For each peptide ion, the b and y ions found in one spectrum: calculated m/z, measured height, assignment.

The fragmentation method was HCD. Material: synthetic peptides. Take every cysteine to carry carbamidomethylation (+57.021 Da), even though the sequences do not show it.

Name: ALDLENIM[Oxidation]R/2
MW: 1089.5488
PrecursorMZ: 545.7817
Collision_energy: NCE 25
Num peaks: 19
175.119 80 y1
185.128 468 b2
300.155 552 b3
322.154 114 y2
339.666 8 y5^2
396.208 49 y6^2
413.239 77 b4
435.238 81 y3
453.721 68 y7^2
510.263 90 y8^2
542.282 51 b5
549.281 340 y4
656.325 23 b6
678.324 550 y5
769.409 22 b7
791.408 323 y6
906.435 999 y7
916.444 11 b8
1019.519 9 y8

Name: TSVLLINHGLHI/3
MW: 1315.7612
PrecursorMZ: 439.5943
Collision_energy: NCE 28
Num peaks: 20
132.102 111 y1
189.087 482 b2
269.161 221 y2
288.155 76 b3
288.666 44 y5^2
345.688 105 y6^2
382.245 34 y3
401.239 28 b4
402.230 369 y7^2
439.266 444 y4
439.758 30 b8^2
458.772 751 y8^2
515.314 999 y9^2
564.848 512 y10^2
576.325 158 y5
608.364 288 y11^2
690.368 353 y6
803.452 381 y7
916.536 254 y8
1029.620 62 y9

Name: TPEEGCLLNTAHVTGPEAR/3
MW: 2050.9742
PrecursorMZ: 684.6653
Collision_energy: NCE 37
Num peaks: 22
175.119 213 y1
199.108 489 b2
246.156 424 y2
328.150 163 b3
433.728 167 y8^2
457.193 45 b4
469.246 36 y9^2
472.251 101 y4
529.273 302 y5
576.791 53 y11^2
630.321 999 y6
633.333 112 y12^2
689.875 57 y13^2
729.389 655 y7
798.402 111 y15^2
866.448 571 y8
927.444 69 y17^2
937.485 246 y9
1038.533 242 y10
1152.576 288 y11
1265.660 149 y12
1378.744 45 y13

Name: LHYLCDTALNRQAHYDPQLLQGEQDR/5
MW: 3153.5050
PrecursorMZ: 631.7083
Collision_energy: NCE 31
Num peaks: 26
175.119 310 y1
251.150 729 b2
290.146 83 y2
366.667 56 y6^2
414.214 254 b3
418.204 237 y3
423.209 31 y7^2
527.298 35 b4
547.247 118 y4
565.279 67 b14^3
592.307 31 y10^2
604.269 999 y5
619.634 53 b15^3
657.976 423 b16^3
690.003 25 y17^3
690.327 127 b17^3
732.327 815 y6
733.013 734 b18^3
770.708 79 b19^3
802.355 37 b6
845.411 88 y7
847.415 129 b14^2
928.947 38 b15^2
974.440 235 b8
986.460 231 b16^2
1099.016 86 b18^2

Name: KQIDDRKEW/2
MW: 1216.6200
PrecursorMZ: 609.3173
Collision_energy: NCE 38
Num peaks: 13
205.097 192 y1
257.161 137 b2
370.245 43 b3
462.235 82 y3
507.272 63 b8^2
600.299 82 b5
618.336 303 y4
733.363 679 y5
756.400 44 b6
848.390 471 y6
884.495 53 b7
961.474 999 y7
1089.532 592 y8

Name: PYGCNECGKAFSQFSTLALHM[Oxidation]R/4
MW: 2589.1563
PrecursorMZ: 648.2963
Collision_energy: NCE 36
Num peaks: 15
175.119 621 y1
261.123 488 b2
318.145 263 b3
378.713 137 y6^2
459.213 666 y3
478.175 160 b4
572.297 611 y4
592.218 156 b5
643.334 999 y5
721.261 248 b6
750.306 504 b13^2
756.419 406 y6
857.466 236 y7
944.498 425 y8
1091.567 183 y9

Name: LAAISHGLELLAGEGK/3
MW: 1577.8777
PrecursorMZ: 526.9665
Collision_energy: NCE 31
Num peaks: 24
147.113 54 y1
185.128 505 b2
204.134 266 y2
256.166 67 b3
390.198 223 y4
446.748 44 b9^2
456.282 41 b5
461.235 447 y5
562.309 383 y11^2
574.320 231 y6
605.825 394 y12^2
650.362 54 b7
662.367 238 y13^2
687.404 67 y7
688.383 41 b14^2
697.886 999 y14^2
733.404 764 y15^2
816.446 83 y8
892.489 211 b9
929.530 37 y9
986.552 346 y10
1005.573 160 b10
1123.611 66 y11
1210.643 69 y12